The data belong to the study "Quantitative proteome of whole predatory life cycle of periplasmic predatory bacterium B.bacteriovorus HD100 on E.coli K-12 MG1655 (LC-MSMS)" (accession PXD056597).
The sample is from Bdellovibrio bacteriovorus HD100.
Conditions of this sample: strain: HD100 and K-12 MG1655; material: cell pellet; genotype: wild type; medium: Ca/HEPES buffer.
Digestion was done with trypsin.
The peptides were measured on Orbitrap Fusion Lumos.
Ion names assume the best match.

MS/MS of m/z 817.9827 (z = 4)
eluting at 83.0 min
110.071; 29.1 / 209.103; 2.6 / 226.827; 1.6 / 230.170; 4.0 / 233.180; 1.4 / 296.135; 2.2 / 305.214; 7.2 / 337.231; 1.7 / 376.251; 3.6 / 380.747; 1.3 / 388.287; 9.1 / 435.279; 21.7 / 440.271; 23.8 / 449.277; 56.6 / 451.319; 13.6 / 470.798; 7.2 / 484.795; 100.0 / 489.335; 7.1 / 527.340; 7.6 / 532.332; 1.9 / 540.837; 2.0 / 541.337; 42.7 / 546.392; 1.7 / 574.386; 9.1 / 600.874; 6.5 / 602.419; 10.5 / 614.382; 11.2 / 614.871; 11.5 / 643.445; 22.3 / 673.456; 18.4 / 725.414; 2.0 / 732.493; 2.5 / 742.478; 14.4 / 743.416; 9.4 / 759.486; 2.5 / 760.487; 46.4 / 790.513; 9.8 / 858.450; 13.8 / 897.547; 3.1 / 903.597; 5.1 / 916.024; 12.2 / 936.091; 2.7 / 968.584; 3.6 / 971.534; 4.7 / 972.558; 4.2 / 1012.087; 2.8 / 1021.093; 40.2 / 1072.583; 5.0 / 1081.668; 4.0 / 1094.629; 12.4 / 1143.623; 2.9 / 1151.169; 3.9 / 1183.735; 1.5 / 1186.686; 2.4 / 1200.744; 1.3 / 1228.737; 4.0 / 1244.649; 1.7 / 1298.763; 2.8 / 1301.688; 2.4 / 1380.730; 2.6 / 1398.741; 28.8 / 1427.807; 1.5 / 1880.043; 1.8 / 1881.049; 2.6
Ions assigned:
| m/z | ion |
|---|---|
| 451.319 | y1+ |
| 614.382 | y2+ |
| 858.450 | y4+ |
| 971.534 | y5+ |
| 1072.583 | y6+ |
| 1143.623 | y7+ |
| 1301.688 | y9+ |
| 1398.741 | y10+ |
| 916.024 | y11++ |
| 972.558 | y12++ |
| 1021.093 | y13++ |
| 1094.629 | y14++ |
| 1151.169 | y15++ |
| 1186.686 | y16++ |
| 376.251 | b1+ |
| 489.335 | b2+ |
| 602.419 | b3+ |
| 673.456 | b4+ |
| 760.487 | b5+ |
| 897.547 | b6+ |
| 449.277 | b6++ |
| 968.584 | b7+ |
| 484.795 | b7++ |
| 1081.668 | b8+ |
| 541.337 | b8++ |
| 1228.737 | b9+ |
| 614.871 | b9++ |
| 936.091 | b12++ |
| 725.414 | y3-H2O+ |
| 1380.730 | y10-H2O+ |
| 1012.087 | y13-H2O++ |
| 742.478 | b5-H2O+ |
| 440.271 | b6-H2O++ |
| 532.332 | b8-H2O++ |
| 732.493 | a5+ |
| 1200.744 | a9+ |
| 209.103 | int(HA) |
| 296.135 | int(ASH) |
| 546.392 | int(IK[TMTpro]) |
| 643.445 | int(PIK[TMTpro]) |
| 790.513 | int(FPIK[TMTpro]) |
| 110.071 | imm. H |
| 305.214 | cleaved tag |
Likeliest peptide: [TMTpro]-ALLASHALFPIK[TMTpro]PGTATIDEYK[TMTpro]
Reliability: confident, 99%
Runners-up: none close
Modifications: a TMTpro tag on the N-terminus, a TMTpro tag on K12 and a TMTpro tag on K22; Chemical formula: C134[13C]21H249N29[15N]6O40; Monoisotopic mass: 3267.9053 Da; Mass error: -1.1 ppm; Matched intensity: 85%; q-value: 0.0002; From protein: Protein BatD (batD, Q6MJI6); Location: 287-308; Protein's organism: Bdellovibrio bacteriovorus; Neutral mass: 3267.902 Da